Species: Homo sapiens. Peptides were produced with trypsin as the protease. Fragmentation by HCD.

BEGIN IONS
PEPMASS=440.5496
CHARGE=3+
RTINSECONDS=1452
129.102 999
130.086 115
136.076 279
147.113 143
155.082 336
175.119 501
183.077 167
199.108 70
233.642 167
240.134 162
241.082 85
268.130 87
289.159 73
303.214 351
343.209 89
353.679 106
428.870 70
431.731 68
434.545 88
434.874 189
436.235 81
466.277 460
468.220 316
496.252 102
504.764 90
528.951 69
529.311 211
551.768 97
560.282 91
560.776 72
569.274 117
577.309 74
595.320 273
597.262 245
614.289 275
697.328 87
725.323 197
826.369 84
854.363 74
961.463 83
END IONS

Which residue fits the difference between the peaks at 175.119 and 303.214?
The difference is 128.095, which corresponds to lysine (K), residue mass 128.095.

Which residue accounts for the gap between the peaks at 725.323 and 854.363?
Observed 129.040, residue mass 129.043, matched to glutamate (E).

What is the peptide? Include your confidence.
[-17.0265]-QAEREQEYKR 99%

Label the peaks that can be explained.
| m/z | ion |
|---|---|
| 136.076 | immonium Y |
| 155.082 | a2 |
| 175.119 | y1 |
| 183.077 | b2 |
| 233.642 | y3++ |
| 289.159 | y4-H2O++ |
| 303.214 | y2 |
| 353.679 | y5-NH3++ |
| 434.545 | p-H2O+++ |
| 434.874 | p-NH3+++ |
| 466.277 | y3 |
| 468.220 | b4 |
| 496.252 | y7-NH3++ |
| 504.764 | y7++ |
| 560.282 | y8-H2O++ |
| 560.776 | y8-NH3++ |
| 577.309 | y4-H2O |
| 595.320 | y4 |
| 597.262 | b5 |
| 697.328 | a6 |
| 725.323 | b6 |
| 826.369 | a7 |
| 854.363 | b7 |